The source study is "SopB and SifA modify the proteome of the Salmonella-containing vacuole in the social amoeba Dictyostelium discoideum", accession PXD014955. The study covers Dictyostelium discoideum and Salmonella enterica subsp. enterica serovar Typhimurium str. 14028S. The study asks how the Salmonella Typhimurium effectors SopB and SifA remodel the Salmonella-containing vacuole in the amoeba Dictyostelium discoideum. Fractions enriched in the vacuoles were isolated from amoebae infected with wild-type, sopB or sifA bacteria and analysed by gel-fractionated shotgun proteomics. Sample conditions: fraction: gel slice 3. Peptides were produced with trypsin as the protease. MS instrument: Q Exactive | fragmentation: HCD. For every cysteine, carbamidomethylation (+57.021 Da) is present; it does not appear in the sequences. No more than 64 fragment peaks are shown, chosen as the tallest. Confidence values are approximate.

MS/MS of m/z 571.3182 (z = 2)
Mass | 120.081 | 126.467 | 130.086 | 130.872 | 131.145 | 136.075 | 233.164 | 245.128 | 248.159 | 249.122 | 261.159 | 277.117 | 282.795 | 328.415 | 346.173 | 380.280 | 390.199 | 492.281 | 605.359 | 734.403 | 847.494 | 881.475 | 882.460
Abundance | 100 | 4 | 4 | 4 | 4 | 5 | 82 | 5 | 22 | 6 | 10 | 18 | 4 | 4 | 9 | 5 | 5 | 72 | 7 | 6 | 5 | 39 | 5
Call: FIFEIPFTK (99%)
Calculated monoisotopic mass: 1140.6219 Da; Precursor mass error: -0.1 ppm; Explained intensity: 91%; Bond coverage: 5 of 8; From protein: DOCK family protein (zizB, Q54CA8); Protein's organism: Dictyostelium discoideum; Observed mass: 1140.622 Da; Order not fixed by the main ion series: F1-I2, P6-F7, T8-K9
Peak assignments:
immonium F: 120.081
y(1)-NH3: 130.086
a(2): 233.164
internal PF: 245.128
y(2): 248.159
internal FT: 249.122
b(2): 261.159
internal FE: 277.117
internal PFT: 346.173
internal IFE: 390.199
y(4): 492.281
y(5): 605.359
y(6): 734.403
y(7): 881.475